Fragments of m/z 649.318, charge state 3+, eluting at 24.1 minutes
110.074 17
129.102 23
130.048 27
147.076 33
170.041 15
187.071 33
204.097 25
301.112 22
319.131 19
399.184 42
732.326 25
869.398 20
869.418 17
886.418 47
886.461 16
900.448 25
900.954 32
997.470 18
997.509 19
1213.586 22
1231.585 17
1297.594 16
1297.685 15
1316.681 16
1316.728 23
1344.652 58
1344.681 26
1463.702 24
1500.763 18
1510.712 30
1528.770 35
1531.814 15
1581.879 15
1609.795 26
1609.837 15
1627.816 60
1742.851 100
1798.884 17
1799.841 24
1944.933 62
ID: (-17.03)-QSVDYRHKFSLPSVDGQ
Match probability: 99%
Alternative assignments: none in contention
Modifications: cyclisation to pyroglutamate on the N-terminus
Molecular formula: C86H128N24O28
Calculated mass: 1944.9330 Da
Matched intensity: 64%
Backbone bonds with an ion: 9 of 16
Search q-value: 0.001
From protein: Cytokine receptor common subunit gamma (IL2RG, P31785)
Protein's organism: Homo sapiens
Measured neutral mass: 1944.932 Da
Order not shown by the fragments: Q1-R6, F9-S10, P12-S13
Fragment matches:
110.074 17 imm H
129.102 23 unknown
130.048 27 y1-NH3
147.076 33 y1
170.041 15 unknown
187.071 33 y2-NH3
204.097 25 y2
301.112 22 y3-H2O
319.131 19 y3
399.184 42 int(PSVD)
732.326 25 b6
869.398 20 b7
869.418 17 unknown
886.418 47 unknown
886.461 16 unknown
900.448 25 b16(2+)
900.954 32 b16(2+) 13C
997.470 18 b8
997.509 19 unknown
1213.586 22 b10-H2O
1231.585 17 b10
1297.594 16 unknown
1297.685 15 unknown
1316.681 16 a11
1316.728 23 unknown
1344.652 58 unknown
1344.681 26 b11
1463.702 24 unknown
1500.763 18 a13
1510.712 30 b13-H2O
1528.770 35 b13
1531.814 15 unknown
1581.879 15 unknown
1609.795 26 b14-H2O
1609.837 15 unknown
1627.816 60 b14
1742.851 100 b15
1798.884 17 unknown
1799.841 24 b16
1944.933 62 unknown

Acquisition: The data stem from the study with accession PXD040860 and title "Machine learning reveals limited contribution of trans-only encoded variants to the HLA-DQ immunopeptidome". Sample origin: Homo sapiens. Recorded for this sample: run type: fraction series; strain: IHW09100; material: HLA-homozygous B lymphoblastoid cells; medium: RPMI with 15% fetal bovine serum and sodium pyruvate; extract: HLA-DQ-bound peptides (SPVL3 antibody affinity eluate); fraction: RP-HPLC fraction 22. Protease treatment was omitted before the peptides were measured. The data come from TripleTOF 5600.